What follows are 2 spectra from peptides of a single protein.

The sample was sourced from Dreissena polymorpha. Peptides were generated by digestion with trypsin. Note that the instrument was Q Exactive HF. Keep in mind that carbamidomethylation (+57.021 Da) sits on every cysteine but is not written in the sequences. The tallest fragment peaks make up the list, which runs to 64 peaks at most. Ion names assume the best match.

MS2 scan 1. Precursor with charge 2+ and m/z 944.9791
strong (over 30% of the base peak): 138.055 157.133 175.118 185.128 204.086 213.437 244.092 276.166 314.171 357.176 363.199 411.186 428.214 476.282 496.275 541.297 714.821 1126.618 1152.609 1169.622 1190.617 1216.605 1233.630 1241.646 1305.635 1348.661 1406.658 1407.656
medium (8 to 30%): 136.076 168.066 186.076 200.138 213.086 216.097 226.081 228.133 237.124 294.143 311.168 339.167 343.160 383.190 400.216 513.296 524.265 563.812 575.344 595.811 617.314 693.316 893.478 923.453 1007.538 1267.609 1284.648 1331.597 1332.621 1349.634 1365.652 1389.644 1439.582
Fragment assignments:
157.13  a2+
175.12  y1+
185.13  b2+
276.17  y2+
314.17  b3+
339.17  internal LEN-H2O
343.16  internal NID
357.18  internal LEN
363.20  y3+
400.22  a4+
411.19  b4-NH3+
428.21  b4+
476.28  y4+
524.27  b5-NH3+
541.30  b5+
575.34  y5+
617.31  y10++
893.48  y7+
1007.54  y8+
1169.62  y10-CH4SO+
1216.61  y10-NH3+
1233.63  y10+
1284.65  y11-CH4SO+
1348.66  y11+
Top hit: ALENIDPENK[+43.0058]M[+15.9949]VLSTR, probability 90%

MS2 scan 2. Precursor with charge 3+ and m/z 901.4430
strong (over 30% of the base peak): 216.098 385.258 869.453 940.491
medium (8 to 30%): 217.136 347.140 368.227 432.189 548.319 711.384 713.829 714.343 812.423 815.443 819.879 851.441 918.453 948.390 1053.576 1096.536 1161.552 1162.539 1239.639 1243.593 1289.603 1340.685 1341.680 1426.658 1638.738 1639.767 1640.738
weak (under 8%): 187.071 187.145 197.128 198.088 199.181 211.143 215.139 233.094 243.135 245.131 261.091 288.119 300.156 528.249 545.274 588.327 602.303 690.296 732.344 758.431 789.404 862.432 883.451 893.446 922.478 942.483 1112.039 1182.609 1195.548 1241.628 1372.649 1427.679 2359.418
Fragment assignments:
187.07  internal EG
187.15  internal TL-CO
197.13  internal TL-H2O
211.14  internal PL
215.14  internal TL
233.09  a2+
243.14  internal EL
261.09  b2+
288.12  internal TGE
300.16  internal EGL
368.23  y3-NH3+
385.26  y3+
432.19  b3+
528.25  b4-NH3+
545.27  b4+
548.32  y4+
602.30  b5+
711.38  y5+
732.34  b13++
812.42  y6+
851.44  y7-H2O+
869.45  y7+
922.48  y8-H2O+
940.49  y8+
948.39  b8+
1053.58  y9+
1182.61  y10+
1239.64  y11+
1340.69  y12+
1341.68  y12+ isotope
Top hit: MEK[+43.0058]LGCEGLSTLTGELAGTYYPLR, probability 90%

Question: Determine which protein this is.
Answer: Arginine kinase (DPMN_045310, A0A9D4I1A3).

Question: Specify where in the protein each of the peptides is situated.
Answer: MEKLGCEGLSTLTGELAGTYYPLR (201-224), ALENIDPENKMVLSTR (515-530).

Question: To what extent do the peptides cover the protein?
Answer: 40 of 765 residues; coverage 5%.